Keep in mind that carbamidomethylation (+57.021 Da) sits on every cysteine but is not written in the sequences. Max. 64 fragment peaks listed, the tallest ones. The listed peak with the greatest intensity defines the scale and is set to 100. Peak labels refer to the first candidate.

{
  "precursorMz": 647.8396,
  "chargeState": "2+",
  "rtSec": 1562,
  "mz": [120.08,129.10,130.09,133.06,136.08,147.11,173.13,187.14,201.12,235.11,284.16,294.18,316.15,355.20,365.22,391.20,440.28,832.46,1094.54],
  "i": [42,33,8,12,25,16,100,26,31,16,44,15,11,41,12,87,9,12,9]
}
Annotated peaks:
147.11,y1
391.20,y3
832.46,y7
201.12,b2
316.15,b3
129.10,y1-H2O
130.09,y1-NH3
440.28,y4-CH4SO
173.13,a2
235.11,internal-FS
120.08,immonium F
Assignment: SLDFSQILPM[+15.9949]K
Certainty: 0.98
Other contenders: none in contention
Mods: oxidation on M10
Elemental formula: C58H95N13O18S
Monoisotopic mass: 1293.6639 Da
Mass error: +0.6 ppm
Share of listed intensity explained: 67%
Bonds covered: 5 of 10
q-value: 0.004
Precursor neutral mass: 1293.665 Da

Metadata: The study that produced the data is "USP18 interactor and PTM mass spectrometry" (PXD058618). The sample was prepared from Homo sapiens. The study asks which features make USP18 specific for deconjugating ISG15, by comparison with its inactive paralog USP41. For mass spectrometry, USP18 was expressed in HEK293T cells, pulled down by FLAG immunoprecipitation (with FLAG-tagged ISG15), and the USP18 gel band was analysed for interactors and post-translational modifications against a control pulldown. HEK293T cells transfected with USP18 ± 6HF-ISG15; anti-FLAG IP, SDS-PAGE, USP18 band excised, in-gel trypsin digest, C18 desalting; Easy nLC 1200, EasySpray C18 45 min gradient, Q Exactive HF DDA top15 HCD. Recorded for this sample: strain: HEK293T; material: cells (immunoprecipitate gel band); extract: anti-FLAG immunoprecipitation. Enzymatic digestion was performed using trypsin. Instrument and fragmentation method: Q Exactive HF, HCD.